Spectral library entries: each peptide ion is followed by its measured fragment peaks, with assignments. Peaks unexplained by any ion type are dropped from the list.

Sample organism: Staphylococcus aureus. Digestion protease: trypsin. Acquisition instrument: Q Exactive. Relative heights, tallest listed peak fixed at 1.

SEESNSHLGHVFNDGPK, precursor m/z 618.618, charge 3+
129.10[0.03] <y1-H2O>,
155.08[0.03] <internal GP>,
189.09[0.69] <a2>,
199.07[0.07] <b2-H2O>,
217.08[0.55] <b2>,
223.15[0.05] <internal HL-CO>,
225.10[0.04] <internal SH>,
226.15[0.07] <y2-H2O>,
244.16[0.11] <y2>,
251.15[0.03] <internal HL>,
301.19[0.69] <y3>,
308.17[0.03] <internal HLG>,
328.11[0.06] <b3-H2O>,
338.18[0.04] <internal SHL>,
339.14[0.05] <internal NSH>,
346.12[0.09] <b3>,
407.24[0.04] <internal LGHV>,
416.21[0.09] <y4>,
426.17[0.08] <internal SNSH>,
457.23[0.04] <y8^2>,
485.74[0.09] <y9^2>,
513.23[0.04] <y5-NH3>,
530.26[0.15] <y5>,
530.72[0.04] <b10-H2O^2>,
539.73[0.07] <b10^2>,
677.32[0.61] <y6>,
758.38[0.04] <y7-H2O>,
768.82[0.06] <b14-NH3^2>,
776.39[0.40] <y7>,
845.36[0.05] <b16-H2O^2>,
913.45[0.17] <y8>,
941.40[0.04] <b9>,
970.47[0.76] <y9>,
1078.45[0.04] <b10>,
1083.55[0.30] <y10>,
1220.61[0.19] <y11>,
1307.65[0.16] <y12>,
1421.68[0.17] <y13>,
1490.71[0.08] <y14-H2O>,
1508.72[0.72] <y14>,
1619.75[0.64] <y15-H2O>,
1637.76[1.00] <y15>,
1748.79[0.09] <y16-H2O>,
1766.81[0.07] <y16>
Confidence: 99%